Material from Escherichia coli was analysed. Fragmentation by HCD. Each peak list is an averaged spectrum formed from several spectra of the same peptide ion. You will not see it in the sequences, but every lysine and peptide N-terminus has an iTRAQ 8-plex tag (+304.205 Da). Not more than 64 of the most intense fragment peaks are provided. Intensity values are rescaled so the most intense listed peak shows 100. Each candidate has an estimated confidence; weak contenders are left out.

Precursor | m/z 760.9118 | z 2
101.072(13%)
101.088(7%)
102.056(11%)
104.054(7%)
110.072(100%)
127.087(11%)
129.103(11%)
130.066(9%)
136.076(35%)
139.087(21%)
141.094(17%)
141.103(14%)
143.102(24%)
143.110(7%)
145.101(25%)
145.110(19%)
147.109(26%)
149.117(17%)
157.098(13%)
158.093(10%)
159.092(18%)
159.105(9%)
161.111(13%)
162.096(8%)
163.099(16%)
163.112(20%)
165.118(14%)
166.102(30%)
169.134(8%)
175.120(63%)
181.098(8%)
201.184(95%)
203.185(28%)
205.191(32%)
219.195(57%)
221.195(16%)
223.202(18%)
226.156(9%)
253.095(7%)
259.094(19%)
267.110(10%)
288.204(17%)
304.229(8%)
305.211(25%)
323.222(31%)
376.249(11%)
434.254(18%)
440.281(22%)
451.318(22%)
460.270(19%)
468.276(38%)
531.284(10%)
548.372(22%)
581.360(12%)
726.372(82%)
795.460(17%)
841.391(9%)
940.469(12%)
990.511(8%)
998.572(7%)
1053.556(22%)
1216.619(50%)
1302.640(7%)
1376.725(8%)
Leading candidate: YLVDHEWVR (prob. 99%)
Formula: C64[13C]7H105N18[15N]O18 | Monoisotopic mass: 1519.8090 Da | Share of listed intensity explained: 37% | Species: Escherichia coli | Order not fixed by the main ion series: H5-E6, W7-V8
Assigned peaks: imm H 110.072, y5 726.372, y1 175.120, b1 468.276, imm Y 136.076, cleaved tag 305.211, a1 440.281, y8 1053.556, y3 460.270, imm W 159.092, b4 795.460, y7 940.469, b2 581.360, imm E 102.056, b6(2+) 531.284, y1-NH3 158.093, y6 841.391